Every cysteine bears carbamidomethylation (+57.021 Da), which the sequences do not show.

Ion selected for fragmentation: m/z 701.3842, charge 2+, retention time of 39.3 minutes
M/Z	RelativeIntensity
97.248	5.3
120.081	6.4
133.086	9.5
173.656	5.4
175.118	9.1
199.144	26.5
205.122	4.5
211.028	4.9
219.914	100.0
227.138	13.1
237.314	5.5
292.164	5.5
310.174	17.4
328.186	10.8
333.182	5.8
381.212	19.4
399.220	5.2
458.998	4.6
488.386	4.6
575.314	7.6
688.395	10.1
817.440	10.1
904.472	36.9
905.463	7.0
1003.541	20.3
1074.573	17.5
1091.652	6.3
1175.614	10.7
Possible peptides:
  (+42.01)-ALTAVSELIESAR | 0.80
  something else | 0.20
Neutral mass: 1400.754 Da
Interpreted peaks:
| m/z | ion |
|---|---|
| 175.118 | y1+ |
| 199.144 | a2+ |
| 227.138 | b2+ |
| 310.174 | b3-H2O+ |
| 328.186 | b3+ |
| 333.182 | y3+ |
| 381.212 | b4-H2O+ |
| 399.220 | b4+ |
| 575.314 | y5+ |
| 688.395 | y6+ |
| 817.440 | y7+ |
| 904.472 | y8+ |
| 1003.541 | y9+ |
| 1074.573 | y10+ |
| 1175.614 | y11+ |

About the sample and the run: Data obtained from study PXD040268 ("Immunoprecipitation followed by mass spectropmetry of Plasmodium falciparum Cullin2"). The sample material stems from Plasmodium falciparum 3D7. The sample: material: asexual blood-stage parasites (saponin-isolated); genotype: PfCullin-2-cDDHA knock-in (HA-tagged); treatment: bait PfCullin-2-HA; extract: anti-HA immunoprecipitate. For digestion, trypsin was used. MS2 spectra: HCD, acquired on Q Exactive HF.